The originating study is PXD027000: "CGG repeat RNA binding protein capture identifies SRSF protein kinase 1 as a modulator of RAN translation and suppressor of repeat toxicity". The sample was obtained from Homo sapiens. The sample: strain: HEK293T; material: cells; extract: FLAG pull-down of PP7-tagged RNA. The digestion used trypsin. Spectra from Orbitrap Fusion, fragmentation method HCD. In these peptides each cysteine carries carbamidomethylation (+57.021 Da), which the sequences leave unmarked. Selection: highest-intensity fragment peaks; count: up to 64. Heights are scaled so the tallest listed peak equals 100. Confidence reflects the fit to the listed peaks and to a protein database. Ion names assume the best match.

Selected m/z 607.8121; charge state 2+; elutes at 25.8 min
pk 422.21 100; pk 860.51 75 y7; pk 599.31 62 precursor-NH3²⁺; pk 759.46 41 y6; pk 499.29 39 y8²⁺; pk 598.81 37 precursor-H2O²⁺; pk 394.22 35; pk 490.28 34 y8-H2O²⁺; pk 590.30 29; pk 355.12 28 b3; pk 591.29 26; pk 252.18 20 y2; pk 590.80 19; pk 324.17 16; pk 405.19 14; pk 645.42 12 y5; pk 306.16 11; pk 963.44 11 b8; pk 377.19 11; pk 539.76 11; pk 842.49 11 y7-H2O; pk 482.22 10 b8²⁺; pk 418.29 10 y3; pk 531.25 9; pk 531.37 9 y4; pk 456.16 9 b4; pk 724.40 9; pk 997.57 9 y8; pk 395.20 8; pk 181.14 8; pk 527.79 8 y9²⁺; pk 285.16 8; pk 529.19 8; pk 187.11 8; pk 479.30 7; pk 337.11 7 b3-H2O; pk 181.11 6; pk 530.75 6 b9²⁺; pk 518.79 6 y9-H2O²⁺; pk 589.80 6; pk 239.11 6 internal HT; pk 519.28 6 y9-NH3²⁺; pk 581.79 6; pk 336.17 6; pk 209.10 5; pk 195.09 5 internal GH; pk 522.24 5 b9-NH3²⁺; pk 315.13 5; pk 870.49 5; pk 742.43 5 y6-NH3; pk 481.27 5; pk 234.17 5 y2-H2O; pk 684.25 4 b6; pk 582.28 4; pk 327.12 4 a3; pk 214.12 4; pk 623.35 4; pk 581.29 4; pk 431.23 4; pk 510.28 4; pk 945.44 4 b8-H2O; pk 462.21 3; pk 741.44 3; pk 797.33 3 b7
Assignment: CGHTNNLR[Label:13C(6)15N(4)]PK[Label:13C(6)15N(2)] (prob. 0.99)
Chemical formula: C36[13C]12H81N13[15N]6O15S; Mass error: -0.7 ppm; Explained intensity: 54%; Bonds covered: 9 of 9; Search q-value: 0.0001; From protein: Ubiquitin-ribosomal protein eL40 fusion protein (UBA52, P62987); Observed mass: 1213.610 Da